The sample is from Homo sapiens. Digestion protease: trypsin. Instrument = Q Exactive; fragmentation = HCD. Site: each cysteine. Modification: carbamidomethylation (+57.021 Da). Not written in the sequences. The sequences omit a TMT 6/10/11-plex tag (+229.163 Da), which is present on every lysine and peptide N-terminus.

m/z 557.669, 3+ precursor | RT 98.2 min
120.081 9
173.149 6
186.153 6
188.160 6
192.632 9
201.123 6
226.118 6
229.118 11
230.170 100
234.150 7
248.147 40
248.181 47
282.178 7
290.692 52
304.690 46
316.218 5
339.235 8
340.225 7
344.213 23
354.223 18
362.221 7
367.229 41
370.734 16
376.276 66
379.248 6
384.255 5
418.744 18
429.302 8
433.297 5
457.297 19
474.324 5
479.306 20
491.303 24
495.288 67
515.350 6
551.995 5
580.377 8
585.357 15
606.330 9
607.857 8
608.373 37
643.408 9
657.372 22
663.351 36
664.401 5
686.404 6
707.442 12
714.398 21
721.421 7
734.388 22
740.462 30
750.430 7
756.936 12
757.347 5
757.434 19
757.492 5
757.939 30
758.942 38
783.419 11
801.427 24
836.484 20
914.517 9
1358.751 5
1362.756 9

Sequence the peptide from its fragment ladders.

The precursor at m/z 557.669 with charge 3+ has a neutral mass of 1669.985 Da.

b ladder, starting at 1.007 for a proton, read from the N-terminus:
b1 344.213: +343.206 = N with the terminal +229.16
b2 457.297: +113.084 = L/I
b3 585.357: +128.060 = Q
b4 714.398: +129.041 = E
b5 801.427: +87.029 = S
b6 914.517: +113.090 = L/I
From the final b ion to the full peptide (MH+, water subtracted): 738.46 = a gap, not read here

From these steps alone: NLQESL{738.46}. L is written for L/I.

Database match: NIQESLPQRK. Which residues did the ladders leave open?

Gap 738.46 -> PQRK(tmt) (738.470)
The whole peptide comes to 1669.988 Da, against 1669.985 measured.

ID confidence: 0.99
Annotated peaks:
y(1) +K: 376.276
y(4) +PQR: 757.492
y(4)++: 379.248
y(6)++ +SL: 479.306
y(8)++ +QE: 607.857
y(9)++ +I: 664.401
b(1) +N: 344.213
b(2) +I: 457.297
b(3) +Q: 585.357
b(4) +E: 714.398
b(5) +S: 801.427
b(6) +L: 914.517
y(2)-NH3: 515.350
y(3)-NH3: 643.408
y(4)-NH3: 740.462
y(4)-NH3++: 370.734
b(5)-H2O: 783.419
a(1): 316.218
a(2): 429.302
a(4): 686.404
prec-NH3+++: 551.995
intact tag: 230.170